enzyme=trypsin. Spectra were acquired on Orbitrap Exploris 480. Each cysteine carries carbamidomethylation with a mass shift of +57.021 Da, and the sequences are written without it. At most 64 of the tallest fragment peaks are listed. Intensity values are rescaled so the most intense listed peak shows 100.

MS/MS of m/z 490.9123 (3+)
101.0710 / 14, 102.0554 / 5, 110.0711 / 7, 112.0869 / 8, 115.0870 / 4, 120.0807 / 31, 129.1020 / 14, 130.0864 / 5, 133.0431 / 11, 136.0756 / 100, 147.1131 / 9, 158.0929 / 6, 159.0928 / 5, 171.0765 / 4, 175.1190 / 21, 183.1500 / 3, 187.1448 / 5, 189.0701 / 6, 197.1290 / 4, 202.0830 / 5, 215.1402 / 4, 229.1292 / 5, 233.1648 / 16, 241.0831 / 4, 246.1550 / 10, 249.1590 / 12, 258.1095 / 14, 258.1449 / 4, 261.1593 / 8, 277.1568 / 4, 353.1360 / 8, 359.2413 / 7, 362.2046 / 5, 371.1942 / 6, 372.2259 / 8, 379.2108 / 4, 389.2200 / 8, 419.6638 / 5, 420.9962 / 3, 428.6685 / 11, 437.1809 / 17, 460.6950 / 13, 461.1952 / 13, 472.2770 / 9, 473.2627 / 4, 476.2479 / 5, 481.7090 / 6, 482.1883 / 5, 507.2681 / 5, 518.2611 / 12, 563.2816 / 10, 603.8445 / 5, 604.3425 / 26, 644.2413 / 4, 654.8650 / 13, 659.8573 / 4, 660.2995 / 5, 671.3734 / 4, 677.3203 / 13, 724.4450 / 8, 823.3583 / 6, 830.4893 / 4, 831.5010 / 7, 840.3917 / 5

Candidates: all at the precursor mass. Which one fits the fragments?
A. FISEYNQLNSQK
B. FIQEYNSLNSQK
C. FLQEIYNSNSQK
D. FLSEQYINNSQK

Candidate C. For the b and y ions, the match counts are 4 for A, 6 for B, 9 for C and 4 for D.

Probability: 0.99
Peak identities: y1 (147.1131); y3 (362.2046); y4 (476.2479); y5 (563.2816); y6 (677.3203); y7 (840.3917); b2 (261.1593); b3 (389.2200); b4 (518.2611); y1-H2O (129.1020); y1-NH3 (130.0864); y2-NH3 (258.1449); y6-NH3 (660.2995); y7-NH3 (823.3583); a2 (233.1648); internal LQE (371.1942); imm(Q) (101.0710); imm(E) (102.0554); imm(F) (120.0807); imm(Y) (136.0756)